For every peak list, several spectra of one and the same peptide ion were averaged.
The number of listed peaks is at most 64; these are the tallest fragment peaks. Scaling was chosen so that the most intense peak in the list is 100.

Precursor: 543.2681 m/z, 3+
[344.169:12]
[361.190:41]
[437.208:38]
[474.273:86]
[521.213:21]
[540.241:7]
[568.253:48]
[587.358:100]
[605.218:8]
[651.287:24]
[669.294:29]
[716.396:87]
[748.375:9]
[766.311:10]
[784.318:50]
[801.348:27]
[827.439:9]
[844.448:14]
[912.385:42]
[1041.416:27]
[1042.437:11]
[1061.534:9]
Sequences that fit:
1) VEHAMTDQELLWR, almost certain
Cleavages seen: 8 of 12
Order not shown by the fragments: V1-A4, W12-R13
Annotated peaks: 344.169 (y2-NH3) | 361.190 (y2) | 437.208 (b4) | 474.273 (y3) | 521.213 (b9²⁺) | 568.253 (b5) | 587.358 (y4) | 651.287 (b6-H2O) | 669.294 (b6) | 716.396 (y5) | 766.311 (b7-H2O) | 784.318 (b7) | 827.439 (y6-NH3) | 844.448 (y6) | 912.385 (b8) | 1041.416 (b9) | 1042.437 (b9+i)

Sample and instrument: The specimen is from Zea mays. For these spectra the fragmentation method was CID.